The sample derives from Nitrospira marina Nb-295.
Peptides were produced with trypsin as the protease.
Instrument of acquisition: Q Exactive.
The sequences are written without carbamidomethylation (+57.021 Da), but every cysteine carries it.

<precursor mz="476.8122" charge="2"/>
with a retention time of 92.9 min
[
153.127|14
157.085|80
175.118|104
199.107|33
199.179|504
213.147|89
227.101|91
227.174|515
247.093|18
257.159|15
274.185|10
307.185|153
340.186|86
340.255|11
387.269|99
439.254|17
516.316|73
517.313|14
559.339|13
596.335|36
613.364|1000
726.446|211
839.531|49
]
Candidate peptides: {"ILLVLEPR": "65%", "other": "35%"}
Ions assigned: 175.118 y1; 613.364 y5; 307.185 y5 2+; 726.446 y6; 839.531 y7; 227.174 b2; 340.255 b3; 596.335 y5-NH3; 199.179 a2; 199.107 int EP-CO; 227.101 int EP; 340.186 int LEP; 439.254 int VLEP